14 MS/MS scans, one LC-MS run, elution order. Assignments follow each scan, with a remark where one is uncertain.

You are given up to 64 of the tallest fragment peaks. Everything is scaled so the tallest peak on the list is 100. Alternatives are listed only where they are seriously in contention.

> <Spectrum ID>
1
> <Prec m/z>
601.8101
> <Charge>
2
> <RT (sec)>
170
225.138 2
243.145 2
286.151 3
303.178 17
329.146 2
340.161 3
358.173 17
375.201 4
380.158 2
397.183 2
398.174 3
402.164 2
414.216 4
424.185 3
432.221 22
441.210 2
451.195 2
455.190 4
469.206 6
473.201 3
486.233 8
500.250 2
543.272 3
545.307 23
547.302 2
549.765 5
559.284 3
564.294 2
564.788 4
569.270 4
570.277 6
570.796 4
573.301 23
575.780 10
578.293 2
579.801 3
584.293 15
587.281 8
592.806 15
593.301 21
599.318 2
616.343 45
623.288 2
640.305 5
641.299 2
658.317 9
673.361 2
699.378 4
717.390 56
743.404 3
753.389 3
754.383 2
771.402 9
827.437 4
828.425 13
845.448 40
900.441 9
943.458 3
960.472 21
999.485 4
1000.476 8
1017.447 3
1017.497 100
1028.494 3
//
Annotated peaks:
303.18 y2 +QR
432.22 y3 +E
545.31 y4 +I
616.34 y5 +A
960.47 y8 +E(cam)SA
1017.50 y9 +G
573.30 y10 2+ +K
243.15 b3 +GKG
587.28 b6 +E(cam)SA
658.32 b7 +A
771.40 b8 +I
900.44 b9 +E
1028.49 b10 +Q
286.15 y2-NH3
599.32 y5-NH3
943.46 y8-NH3
999.49 y9-H2O
1000.48 y9-NH3
500.25 y9-H2O 2+
564.29 y10-H2O 2+
564.79 y10-NH3 2+
225.14 b3-H2O
569.27 b6-H2O
640.31 b7-H2O
753.39 b8-H2O
559.28 a6
743.40 a8
592.81 precursor-H2O 2+
593.30 precursor-NH3 2+
402.16 GE(cam)SA internal
Proposed peptides:
* GKGE(cam)SAAIEQR (0.60)

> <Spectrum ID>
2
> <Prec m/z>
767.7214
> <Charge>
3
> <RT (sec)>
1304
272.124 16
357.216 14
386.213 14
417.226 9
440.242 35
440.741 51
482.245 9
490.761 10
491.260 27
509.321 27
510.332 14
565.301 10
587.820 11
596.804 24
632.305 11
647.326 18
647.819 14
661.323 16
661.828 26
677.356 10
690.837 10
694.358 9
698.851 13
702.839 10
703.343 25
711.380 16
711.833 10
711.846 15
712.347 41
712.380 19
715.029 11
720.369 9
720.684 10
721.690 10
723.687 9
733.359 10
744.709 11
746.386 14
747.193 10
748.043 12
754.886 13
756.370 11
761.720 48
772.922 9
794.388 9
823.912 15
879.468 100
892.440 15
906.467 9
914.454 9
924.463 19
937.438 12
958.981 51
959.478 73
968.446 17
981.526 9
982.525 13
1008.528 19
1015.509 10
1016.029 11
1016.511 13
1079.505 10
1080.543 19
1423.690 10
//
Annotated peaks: none
Proposed peptides: unknown

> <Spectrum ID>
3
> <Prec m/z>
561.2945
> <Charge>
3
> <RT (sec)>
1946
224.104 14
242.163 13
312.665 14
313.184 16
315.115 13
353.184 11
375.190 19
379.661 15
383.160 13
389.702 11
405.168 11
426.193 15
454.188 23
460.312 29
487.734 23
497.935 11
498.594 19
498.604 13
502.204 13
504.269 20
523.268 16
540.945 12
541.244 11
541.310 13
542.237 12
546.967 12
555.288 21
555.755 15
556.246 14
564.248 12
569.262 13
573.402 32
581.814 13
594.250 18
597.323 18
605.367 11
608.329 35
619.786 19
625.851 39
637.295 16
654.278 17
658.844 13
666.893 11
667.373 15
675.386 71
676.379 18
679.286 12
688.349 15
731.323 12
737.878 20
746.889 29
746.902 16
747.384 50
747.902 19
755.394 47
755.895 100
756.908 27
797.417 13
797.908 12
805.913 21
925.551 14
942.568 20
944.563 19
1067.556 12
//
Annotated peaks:
460.31 y4
573.40 y5 +I
942.57 y9
625.85 y12 2+ +GHN
675.39 y13 2+ +V
755.39 y14 2+ +C(cam)
805.91 y15 2+ +T
405.17 b8 2+
925.55 y9-NH3
746.89 y14-NH3 2+
797.42 y15-NH3 2+
315.12 b3-H2O
555.29 precursor-H2O 3+
454.19 C(cam)VGH internal
Proposed peptides:
* ATC(cam)VGHNS(-h2o)QTAISILK (0.65)
* ATC(cam)VGHNSQT(-h2o)AISILK (0.20)

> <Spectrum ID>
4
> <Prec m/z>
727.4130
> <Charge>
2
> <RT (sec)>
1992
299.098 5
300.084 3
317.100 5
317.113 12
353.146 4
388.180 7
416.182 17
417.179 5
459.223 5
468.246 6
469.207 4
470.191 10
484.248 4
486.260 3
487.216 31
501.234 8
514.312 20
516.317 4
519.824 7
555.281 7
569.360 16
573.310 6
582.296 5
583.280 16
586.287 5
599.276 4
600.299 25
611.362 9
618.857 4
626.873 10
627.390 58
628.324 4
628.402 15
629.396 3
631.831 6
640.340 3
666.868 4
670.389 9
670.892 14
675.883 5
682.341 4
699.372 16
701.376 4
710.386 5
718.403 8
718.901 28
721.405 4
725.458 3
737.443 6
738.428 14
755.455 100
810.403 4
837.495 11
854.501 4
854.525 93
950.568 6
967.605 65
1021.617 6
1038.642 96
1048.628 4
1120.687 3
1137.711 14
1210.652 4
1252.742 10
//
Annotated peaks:
514.31 y4
627.39 y5 +L
755.46 y6 +Q
854.53 y7 +V
967.61 y8 +L
1038.64 y9 +A
519.82 y9 2+
1137.71 y10 +V
569.36 y10 2+
1252.74 y11 +N(deam)
626.87 y11 2+
670.39 y12 2+ +S
317.11 b3 +NSN(deam)
416.18 b4 +V
487.22 b5 +A
600.30 b6 +L
699.37 b7 +V
1210.65 b11
738.43 y6-NH3
837.50 y7-NH3
950.57 y8-NH3
1021.62 y9-NH3
1120.69 y10-NH3
299.10 b3-H2O
300.08 b3-NH3
469.21 b5-H2O
470.19 b5-NH3
582.30 b6-H2O
583.28 b6-NH3
682.34 b7-NH3
810.40 b8-NH3
388.18 a4
459.22 a5
718.40 precursor-H2O 2+
718.90 precursor-NH3 2+
670.89 y12 2+ isotope
Proposed peptides:
* NSN(deam)VALVQLNRPK (0.50)
* NSN(deam)VALVQINRPK (0.50)

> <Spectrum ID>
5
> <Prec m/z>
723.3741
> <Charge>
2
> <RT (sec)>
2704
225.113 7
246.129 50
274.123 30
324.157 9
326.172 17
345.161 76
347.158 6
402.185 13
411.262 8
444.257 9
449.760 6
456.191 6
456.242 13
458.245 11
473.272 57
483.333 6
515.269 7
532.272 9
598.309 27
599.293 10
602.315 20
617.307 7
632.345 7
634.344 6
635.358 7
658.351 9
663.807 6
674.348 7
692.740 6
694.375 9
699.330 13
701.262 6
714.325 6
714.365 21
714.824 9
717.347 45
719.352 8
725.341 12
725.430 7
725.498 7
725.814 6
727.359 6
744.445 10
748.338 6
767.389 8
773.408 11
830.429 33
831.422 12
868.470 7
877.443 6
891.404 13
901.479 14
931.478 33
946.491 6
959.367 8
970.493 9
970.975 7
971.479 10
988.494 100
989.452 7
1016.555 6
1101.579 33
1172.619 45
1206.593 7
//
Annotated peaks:
602.32 y5
717.35 y6 +D
830.43 y7 +I
931.48 y8 +T
988.49 y9 +G
1101.58 y10 +L
1172.62 y11 +A
274.12 b2 +C(cam)L
345.16 b3 +A
458.25 b4 +L
515.27 b5 +G
699.33 y6-H2O
970.49 y9-H2O
971.48 y9-NH3
598.31 b6-H2O
246.13 a2
714.37 precursor-H2O 2+
Proposed peptides:
* C(cam)LALGTIDDP(ox)VQK (0.70)

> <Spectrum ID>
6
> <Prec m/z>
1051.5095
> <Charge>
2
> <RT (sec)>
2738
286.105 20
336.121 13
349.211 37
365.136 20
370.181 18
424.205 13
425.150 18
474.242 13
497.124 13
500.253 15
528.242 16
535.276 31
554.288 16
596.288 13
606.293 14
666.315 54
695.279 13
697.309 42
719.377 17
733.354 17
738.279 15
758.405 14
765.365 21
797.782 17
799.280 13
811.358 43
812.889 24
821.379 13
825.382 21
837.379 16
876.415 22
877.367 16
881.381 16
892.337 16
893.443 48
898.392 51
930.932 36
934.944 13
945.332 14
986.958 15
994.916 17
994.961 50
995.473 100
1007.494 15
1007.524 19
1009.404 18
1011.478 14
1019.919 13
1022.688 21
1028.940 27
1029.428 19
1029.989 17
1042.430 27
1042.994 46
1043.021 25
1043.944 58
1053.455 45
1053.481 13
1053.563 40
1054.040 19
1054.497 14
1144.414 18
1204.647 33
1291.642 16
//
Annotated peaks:
666.32 y6
893.44 y8 +QV
554.29 y10 2+ +TI
1204.65 y11 +P
1291.64 y12 +S
825.38 y15 2+ +EDN
994.96 y18 2+ +PNQ
697.31 b6
811.36 b7 +N
898.39 b8 +S
876.42 y8-NH3
881.38 b8-NH3
1042.99 precursor-NH3 2+
Proposed peptides:
* IPNQEDNSPTIQVM(ox)GE(me)TAK (0.35)

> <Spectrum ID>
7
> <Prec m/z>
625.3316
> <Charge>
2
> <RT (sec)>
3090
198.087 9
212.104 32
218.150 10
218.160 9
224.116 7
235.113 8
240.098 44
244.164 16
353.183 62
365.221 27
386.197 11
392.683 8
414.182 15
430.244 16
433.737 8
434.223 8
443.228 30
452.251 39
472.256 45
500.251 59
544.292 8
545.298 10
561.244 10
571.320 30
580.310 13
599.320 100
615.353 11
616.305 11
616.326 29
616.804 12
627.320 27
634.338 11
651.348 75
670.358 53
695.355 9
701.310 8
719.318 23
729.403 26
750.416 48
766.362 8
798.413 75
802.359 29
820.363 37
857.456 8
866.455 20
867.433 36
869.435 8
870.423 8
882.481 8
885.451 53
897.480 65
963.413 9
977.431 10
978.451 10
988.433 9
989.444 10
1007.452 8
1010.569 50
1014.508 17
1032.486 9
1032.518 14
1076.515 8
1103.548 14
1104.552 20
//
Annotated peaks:
218.15 y2 +AK
365.22 y3 +F
452.25 y4 +S
580.31 y5 +Q
651.35 y6 +A
750.42 y7 +V
897.48 y8 +F
1010.57 y9 +L
240.10 b2 +QE(-h2o)
353.18 b3 +L
500.25 b4 +F
599.32 b5 +V
670.36 b6 +A
798.41 b7 +Q
885.45 b8 +S
1032.52 b9 +F
1103.55 b10 +A
867.43 b8-H2O
1014.51 b9-H2O
212.10 a2
472.26 a4
571.32 a5
857.46 a8
616.33 precursor-H2O 2+
Proposed peptides:
* QE(-h2o)LFVAQSFAK (0.90)

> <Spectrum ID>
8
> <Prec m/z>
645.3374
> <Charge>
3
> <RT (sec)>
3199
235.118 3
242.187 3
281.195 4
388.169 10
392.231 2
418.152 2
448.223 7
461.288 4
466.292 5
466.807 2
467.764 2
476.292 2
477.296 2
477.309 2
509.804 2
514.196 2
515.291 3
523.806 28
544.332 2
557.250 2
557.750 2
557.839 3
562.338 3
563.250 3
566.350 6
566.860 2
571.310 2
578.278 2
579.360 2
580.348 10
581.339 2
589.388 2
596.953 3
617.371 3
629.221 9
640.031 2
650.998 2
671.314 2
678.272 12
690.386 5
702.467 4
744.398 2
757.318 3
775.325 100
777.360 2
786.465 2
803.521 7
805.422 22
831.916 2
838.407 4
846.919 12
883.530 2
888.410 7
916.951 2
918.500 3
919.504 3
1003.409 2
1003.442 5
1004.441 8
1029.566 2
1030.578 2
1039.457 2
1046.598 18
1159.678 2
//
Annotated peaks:
448.22 y3 +WDK
563.25 y4 +D
678.27 y5 +D
775.33 y6 +P
388.17 y6 2+
888.41 y7 +I
846.92 y14 2+
242.19 b2 +LK
476.29 b4 +PH
589.39 b5 +L
702.47 b6 +L
1046.60 b9 +SQE
523.81 b9 2+
1159.68 b10 +I
580.35 b10 2+
757.32 y6-H2O
838.41 y14-NH3 2+
1029.57 b9-NH3
515.29 b9-NH3 2+
235.12 PH internal
461.29 PHLL internal
514.20 PDDW internal
629.22 PDDWD internal
1030.58 b9-NH3 isotope
Proposed peptides:
* LKPHLLSQEIPDDWDK (0.75)

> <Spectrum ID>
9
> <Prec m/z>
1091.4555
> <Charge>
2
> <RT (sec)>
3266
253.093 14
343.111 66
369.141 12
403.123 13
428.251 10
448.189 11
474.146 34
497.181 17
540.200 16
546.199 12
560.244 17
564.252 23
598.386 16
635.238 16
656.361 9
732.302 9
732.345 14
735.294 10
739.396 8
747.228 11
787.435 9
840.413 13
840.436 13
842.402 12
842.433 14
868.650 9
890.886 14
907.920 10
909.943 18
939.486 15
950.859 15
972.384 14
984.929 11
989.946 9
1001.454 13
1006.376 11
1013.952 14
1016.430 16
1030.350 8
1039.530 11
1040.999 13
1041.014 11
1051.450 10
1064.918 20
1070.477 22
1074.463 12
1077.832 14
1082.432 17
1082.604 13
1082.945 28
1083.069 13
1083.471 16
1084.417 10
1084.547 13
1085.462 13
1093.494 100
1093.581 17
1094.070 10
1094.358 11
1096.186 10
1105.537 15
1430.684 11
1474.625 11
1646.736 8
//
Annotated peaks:
739.40 y6
840.44 y7 +T
1474.63 y12
343.11 b3 +C(cam)AQ(-nh3)
474.15 b4 +M
1082.43 precursor-H2O 2+
1082.95 precursor-NH3 2+
Proposed peptides:
* C(cam)AQ(-nh3)MAYC(cam)NSSWTQGHIER (0.40)

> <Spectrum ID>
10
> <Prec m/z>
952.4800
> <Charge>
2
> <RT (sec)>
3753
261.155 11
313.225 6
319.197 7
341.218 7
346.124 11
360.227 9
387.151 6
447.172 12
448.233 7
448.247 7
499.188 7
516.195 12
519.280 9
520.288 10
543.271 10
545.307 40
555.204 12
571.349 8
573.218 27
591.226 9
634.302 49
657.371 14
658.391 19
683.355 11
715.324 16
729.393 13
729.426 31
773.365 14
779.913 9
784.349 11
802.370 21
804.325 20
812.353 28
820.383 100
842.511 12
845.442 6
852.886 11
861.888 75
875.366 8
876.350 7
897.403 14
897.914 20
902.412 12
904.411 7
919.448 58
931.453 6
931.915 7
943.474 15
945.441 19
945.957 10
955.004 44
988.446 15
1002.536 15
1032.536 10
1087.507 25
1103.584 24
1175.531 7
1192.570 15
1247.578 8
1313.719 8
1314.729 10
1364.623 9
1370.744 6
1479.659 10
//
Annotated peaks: none
Proposed peptides: not identified

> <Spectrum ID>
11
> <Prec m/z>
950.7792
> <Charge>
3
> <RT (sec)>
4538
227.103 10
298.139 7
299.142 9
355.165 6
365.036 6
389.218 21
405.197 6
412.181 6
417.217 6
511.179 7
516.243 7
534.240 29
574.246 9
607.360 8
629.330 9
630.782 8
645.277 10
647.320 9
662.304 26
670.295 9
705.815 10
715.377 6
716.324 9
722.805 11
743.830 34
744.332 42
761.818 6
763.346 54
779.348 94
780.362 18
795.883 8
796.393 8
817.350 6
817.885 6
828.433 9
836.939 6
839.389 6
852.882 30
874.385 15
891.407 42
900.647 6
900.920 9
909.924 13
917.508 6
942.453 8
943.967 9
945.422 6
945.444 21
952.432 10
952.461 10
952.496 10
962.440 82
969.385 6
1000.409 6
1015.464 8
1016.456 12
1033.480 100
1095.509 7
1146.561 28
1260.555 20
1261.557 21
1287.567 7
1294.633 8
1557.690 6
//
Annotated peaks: none
Proposed peptides: unidentified

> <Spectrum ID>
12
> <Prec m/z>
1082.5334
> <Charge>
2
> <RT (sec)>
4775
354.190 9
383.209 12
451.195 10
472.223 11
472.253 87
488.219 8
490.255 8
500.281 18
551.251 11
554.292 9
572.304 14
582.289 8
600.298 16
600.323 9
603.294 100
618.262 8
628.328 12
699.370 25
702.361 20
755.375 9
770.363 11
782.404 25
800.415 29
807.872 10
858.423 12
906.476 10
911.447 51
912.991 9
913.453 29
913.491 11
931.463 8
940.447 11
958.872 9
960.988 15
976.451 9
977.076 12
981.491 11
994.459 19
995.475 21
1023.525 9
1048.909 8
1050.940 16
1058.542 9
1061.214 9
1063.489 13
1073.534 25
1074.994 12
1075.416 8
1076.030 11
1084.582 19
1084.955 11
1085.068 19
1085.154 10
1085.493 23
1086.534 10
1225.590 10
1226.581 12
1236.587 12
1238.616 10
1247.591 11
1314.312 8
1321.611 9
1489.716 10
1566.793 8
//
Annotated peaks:
500.28 y4
702.36 y6 +AM
994.46 y8 +EY
1236.59 y10 +EI
600.30 b7
699.37 b8 +V
800.42 b9 +T
976.45 y8-H2O
582.29 b7-H2O
782.40 b9-H2O
911.45 b10-NH3
572.30 a7
1073.53 precursor-H2O 2+
Proposed peptides:
* AGAASLEVTQEIEYAMPE(me)AR(me) (0.35)

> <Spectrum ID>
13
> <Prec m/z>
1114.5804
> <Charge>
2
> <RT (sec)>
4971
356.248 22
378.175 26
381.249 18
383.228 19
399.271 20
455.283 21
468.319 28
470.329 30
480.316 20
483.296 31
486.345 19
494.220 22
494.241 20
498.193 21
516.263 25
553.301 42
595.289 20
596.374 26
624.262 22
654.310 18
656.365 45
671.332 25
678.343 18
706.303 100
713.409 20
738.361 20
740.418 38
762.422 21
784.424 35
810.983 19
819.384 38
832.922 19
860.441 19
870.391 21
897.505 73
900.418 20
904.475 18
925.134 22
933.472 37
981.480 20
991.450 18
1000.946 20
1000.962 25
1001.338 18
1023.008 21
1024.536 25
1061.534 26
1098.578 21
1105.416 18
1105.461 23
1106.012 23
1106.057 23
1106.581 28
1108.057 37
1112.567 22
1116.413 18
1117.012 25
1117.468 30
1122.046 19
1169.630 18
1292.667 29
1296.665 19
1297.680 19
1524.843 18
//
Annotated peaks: none
Proposed peptides: unknown

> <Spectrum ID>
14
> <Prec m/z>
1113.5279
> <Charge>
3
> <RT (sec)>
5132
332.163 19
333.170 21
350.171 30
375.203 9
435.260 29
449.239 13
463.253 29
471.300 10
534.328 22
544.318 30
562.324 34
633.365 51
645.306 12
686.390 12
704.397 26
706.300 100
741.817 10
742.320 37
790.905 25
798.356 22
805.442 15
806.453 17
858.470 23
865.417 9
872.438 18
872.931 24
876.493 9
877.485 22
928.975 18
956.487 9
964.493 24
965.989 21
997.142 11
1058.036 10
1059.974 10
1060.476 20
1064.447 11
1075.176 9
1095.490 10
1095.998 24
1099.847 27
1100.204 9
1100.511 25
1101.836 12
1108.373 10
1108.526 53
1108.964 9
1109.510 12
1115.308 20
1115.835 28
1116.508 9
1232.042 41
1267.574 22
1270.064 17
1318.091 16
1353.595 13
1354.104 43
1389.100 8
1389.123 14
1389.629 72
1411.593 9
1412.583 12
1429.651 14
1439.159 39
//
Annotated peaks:
645.31 y5
1064.45 y9
1411.59 y12 +PYS
706.30 y12 2+
741.82 y13 2+ +A
798.36 y14 2+ +L
1232.04 y22 2+
1267.57 y23 2+ +A
1318.09 y24 2+ +T
1353.60 y25 2+ +A
1389.12 y26 2+ +A
997.14 y28 3+ +IV
350.17 b3 +YSV
463.25 b4 +I
562.32 b5 +V
633.37 b6 +A
704.40 b7 +A
805.44 b8 +T
876.49 b9 +A
1100.51 b11 +SD(na)
1429.65 y27-H2O 2+
332.16 b3-H2O
544.32 b5-H2O
686.39 b7-H2O
858.47 b9-H2O
435.26 a4
534.33 a5
Proposed peptides:
* YSVIVAATASDAAPLQYLAPYSGC(cam)AMGEHFR plus a sodium ion in place of a proton (+21.982 Da), site not determined (0.40)

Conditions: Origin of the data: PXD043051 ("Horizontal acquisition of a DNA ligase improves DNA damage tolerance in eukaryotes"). The sample analysed here came from Adineta vaga. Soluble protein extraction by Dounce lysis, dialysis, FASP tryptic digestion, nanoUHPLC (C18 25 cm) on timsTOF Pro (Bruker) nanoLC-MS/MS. Experimental condition: material: whole animal soluble protein extract. Proteins were subjected to digestion with trypsin. Acquisition was done on timsTOF Pro.